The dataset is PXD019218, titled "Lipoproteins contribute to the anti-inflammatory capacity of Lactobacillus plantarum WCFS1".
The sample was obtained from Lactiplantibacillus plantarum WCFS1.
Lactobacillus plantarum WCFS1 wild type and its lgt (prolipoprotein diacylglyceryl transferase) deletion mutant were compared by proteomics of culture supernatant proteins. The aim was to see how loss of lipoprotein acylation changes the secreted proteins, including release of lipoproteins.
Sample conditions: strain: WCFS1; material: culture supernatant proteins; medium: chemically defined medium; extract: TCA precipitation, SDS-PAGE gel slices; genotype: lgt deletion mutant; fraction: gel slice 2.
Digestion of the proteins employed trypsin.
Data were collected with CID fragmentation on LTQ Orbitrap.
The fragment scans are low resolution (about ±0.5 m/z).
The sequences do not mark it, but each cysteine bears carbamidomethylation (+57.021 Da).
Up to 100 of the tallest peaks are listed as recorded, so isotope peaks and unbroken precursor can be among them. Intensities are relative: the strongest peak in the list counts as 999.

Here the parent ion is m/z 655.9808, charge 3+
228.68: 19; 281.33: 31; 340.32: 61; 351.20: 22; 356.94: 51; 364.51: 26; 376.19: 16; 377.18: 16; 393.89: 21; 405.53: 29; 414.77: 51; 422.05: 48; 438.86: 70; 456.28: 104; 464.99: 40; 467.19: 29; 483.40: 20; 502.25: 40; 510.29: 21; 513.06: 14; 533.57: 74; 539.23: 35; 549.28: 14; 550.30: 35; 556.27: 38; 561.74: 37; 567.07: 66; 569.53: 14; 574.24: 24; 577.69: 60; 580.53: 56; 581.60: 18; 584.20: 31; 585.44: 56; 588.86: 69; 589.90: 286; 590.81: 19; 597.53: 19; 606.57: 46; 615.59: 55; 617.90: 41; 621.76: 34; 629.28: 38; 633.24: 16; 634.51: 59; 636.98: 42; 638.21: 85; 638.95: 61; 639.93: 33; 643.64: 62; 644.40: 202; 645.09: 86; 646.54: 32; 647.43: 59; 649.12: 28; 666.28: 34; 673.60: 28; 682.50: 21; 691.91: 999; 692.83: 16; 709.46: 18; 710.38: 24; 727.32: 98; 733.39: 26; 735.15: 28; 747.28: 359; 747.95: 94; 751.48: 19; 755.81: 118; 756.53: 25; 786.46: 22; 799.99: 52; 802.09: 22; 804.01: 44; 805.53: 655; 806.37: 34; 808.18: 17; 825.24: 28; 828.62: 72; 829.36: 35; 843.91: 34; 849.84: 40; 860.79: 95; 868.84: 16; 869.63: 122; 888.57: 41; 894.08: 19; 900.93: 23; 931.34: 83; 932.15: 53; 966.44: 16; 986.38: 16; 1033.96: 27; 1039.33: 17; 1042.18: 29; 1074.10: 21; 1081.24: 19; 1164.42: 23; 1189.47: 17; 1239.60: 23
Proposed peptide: NNQVQPDQDVTPTSGTHK
P(correct): 99%
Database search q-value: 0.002
Taxon: Lactiplantibacillus plantarum
Neutral mass: 1964.921 Da
Cleavage: one end was not made by the enzyme
Residues the ladder does not order: P6-V10, P12-K18
Interpreted peaks: 727.32: y7 | 828.62: y8 | 691.91: y13^2 | 755.81: y14^2 | 805.53: y15^2 | 869.63: y16^2 | 456.28: b4 | 584.20: b5 | 1239.60: b11 | 747.28: y14-H2O^2 or y14-NH3^2 | 860.79: y16-H2O^2 or y16-NH3^2